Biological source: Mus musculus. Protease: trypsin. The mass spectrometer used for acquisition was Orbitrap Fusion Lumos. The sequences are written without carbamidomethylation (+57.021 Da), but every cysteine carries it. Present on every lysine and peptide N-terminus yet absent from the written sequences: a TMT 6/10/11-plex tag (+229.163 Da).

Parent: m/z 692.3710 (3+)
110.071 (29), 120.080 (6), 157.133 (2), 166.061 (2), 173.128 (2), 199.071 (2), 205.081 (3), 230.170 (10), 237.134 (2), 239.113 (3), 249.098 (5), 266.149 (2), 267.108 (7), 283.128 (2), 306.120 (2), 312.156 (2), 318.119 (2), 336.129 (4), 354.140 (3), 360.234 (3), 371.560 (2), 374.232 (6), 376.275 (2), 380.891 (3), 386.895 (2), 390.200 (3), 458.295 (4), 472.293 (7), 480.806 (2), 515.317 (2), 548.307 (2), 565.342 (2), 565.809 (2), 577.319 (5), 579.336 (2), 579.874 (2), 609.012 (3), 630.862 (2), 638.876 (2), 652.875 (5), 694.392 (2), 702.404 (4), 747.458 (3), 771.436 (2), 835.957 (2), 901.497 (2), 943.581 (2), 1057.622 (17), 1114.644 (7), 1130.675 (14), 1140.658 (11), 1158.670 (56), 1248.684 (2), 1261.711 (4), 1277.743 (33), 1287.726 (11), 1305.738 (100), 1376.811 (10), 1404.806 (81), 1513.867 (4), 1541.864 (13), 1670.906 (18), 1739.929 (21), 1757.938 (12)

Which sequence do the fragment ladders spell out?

The precursor ion (m/z 692.3710, charge 3+) has a neutral mass of 2074.091 Da.

b series | from N-terminus | start H+ (1.007):
b1 390.200: +389.193 = C(+57.02) with the terminal +229.16
b2 747.458: +357.258 = K(+229.16)
b4 943.581: +196.123 = perhaps P + V (order unknown)
b5 1057.622: +114.041 = N
b6 1158.670: +101.048 = T
b7 1305.738: +147.068 = F
b8 1404.806: +99.068 = V
b9 1541.864: +137.058 = H
b10 1670.906: +129.042 = E
b11 1757.938: +87.032 = S
MH+ minus water minus the last b ion: 299.15 = perhaps L/I + W (order unknown)

Result: CK[196.123 Da]NTFVHES[299.15 Da], incomplete where a mass is shown.

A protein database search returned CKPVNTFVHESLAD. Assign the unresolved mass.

196.123: PV, 196.121 by calculation
299.15: LAD, 299.148 by calculation
Whole peptide: calculated 2074.092 Da, measured 2074.091.

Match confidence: 99%
Labelled peaks: 110.071 Imm-H; 120.080 Imm-F; 205.081 y2; 230.170 intact tag; 237.134 int(VH); 239.113 int(HE-CO); 249.098 int(HE-H2O); 267.108 int(HE); 336.129 int(HES-H2O); 354.140 int(HES); 374.232 b2(2+); 390.200 b1; 472.293 b4(2+); 694.392 b8-NH3(2+); 747.458 b2; 771.436 b9(2+); 835.957 b10(2+); 943.581 b4; 1057.622 b5; 1130.675 a6; 1140.658 b6-H2O; 1158.670 b6; 1277.743 a7; 1287.726 b7-H2O; 1305.738 b7; 1376.811 a8; 1404.806 b8; 1513.867 a9; 1541.864 b9; 1670.906 b10; 1739.929 b11-H2O; 1757.938 b11